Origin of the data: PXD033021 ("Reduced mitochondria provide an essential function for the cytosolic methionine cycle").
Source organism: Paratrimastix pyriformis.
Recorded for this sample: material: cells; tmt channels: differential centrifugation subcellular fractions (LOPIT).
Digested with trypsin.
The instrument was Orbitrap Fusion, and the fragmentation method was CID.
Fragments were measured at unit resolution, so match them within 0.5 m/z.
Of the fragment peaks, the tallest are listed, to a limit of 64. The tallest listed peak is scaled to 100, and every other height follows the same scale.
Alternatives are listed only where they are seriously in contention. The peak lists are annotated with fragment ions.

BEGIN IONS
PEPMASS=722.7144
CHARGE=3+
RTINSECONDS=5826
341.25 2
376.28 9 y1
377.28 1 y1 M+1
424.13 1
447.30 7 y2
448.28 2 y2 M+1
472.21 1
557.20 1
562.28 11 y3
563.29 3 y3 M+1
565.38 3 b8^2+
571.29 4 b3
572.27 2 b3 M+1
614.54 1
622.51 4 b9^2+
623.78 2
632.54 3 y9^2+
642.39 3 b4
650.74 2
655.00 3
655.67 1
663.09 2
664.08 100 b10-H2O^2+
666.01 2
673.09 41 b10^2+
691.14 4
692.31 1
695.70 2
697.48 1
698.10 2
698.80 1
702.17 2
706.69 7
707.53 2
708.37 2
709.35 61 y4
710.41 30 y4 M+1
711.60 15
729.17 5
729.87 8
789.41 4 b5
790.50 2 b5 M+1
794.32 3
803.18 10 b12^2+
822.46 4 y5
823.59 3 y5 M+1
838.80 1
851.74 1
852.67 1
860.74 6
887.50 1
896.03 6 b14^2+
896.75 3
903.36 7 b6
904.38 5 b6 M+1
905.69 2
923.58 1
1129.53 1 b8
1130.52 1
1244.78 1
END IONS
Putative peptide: (tmt)-NQVAM(ox)NPENTIFDAK(tmt) 0.99
Modifications: a TMT 6/10/11-plex tag on the N-terminus, oxidation on M5 and a TMT 6/10/11-plex tag on K15
Monoisotopic mass: 2165.1192 Da
Matched intensity: 78%
Observed mass: 2165.121 Da
Stretches of unproven order: N1-V3, P7-E8